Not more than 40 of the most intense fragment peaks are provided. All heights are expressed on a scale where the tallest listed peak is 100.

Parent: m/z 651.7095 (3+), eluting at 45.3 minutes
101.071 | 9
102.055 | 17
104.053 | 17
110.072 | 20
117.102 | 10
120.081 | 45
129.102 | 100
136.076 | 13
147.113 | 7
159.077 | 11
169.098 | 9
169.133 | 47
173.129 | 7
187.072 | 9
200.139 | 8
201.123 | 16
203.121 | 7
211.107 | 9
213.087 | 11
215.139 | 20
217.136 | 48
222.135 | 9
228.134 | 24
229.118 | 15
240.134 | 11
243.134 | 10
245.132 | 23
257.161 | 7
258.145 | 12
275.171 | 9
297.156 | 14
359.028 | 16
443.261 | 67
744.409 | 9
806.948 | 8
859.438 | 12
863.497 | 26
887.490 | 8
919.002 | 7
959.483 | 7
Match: VQLELNQIKGEVDRKLA
Est. probability: 0.60
Peaks accounted for: 101.071 is imm(Q), 102.055 is imm(E), 200.139 is a2, 211.107 is b2-NH3, 228.134 is b2, 806.948 is y14 2+, 863.497 is y15 2+, 887.490 is y8, 919.002 is y16-NH3 2+

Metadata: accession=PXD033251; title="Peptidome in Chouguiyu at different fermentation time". Sample source (organism): Siniperca chuatsi. No enzymatic digestion preceded the measurement of these peptides. Recorded with HCD fragmentation (instrument: Q Exactive HF).